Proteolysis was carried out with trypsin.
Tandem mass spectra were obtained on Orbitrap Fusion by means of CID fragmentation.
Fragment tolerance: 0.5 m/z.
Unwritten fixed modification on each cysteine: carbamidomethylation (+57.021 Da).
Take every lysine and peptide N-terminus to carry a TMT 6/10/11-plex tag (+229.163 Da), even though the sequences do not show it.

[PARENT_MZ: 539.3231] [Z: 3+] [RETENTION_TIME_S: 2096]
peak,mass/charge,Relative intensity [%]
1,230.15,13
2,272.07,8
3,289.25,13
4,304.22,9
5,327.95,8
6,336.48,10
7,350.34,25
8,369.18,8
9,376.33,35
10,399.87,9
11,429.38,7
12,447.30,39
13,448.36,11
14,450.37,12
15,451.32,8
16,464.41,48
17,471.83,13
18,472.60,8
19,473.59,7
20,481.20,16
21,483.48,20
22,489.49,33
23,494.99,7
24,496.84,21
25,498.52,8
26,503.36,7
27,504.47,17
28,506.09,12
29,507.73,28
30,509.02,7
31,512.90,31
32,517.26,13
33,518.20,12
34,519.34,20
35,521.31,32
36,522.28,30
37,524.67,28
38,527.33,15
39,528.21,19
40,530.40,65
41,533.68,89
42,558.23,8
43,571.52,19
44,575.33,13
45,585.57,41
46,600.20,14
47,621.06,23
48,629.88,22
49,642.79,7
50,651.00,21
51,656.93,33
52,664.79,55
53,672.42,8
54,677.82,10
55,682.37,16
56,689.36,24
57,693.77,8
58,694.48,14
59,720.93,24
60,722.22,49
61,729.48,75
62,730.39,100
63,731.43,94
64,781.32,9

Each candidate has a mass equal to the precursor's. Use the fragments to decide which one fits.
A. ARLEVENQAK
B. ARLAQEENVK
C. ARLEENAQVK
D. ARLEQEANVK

The answer is A, ARLEVENQAK.

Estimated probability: 0.99
Identified fragments: 350.34 is b4 2+, 376.33 is y1, 399.87 is b5 2+, 447.30 is y2, 448.36 is y2 M+1, 464.41 is b6 2+, 521.31 is b7 2+, 533.68 is p-H2O 3+, 575.33 is y3, 585.57 is b8 2+, 621.06 is b9 2+, 672.42 is y4-NH3, 682.37 is b4-NH3, 689.36 is y4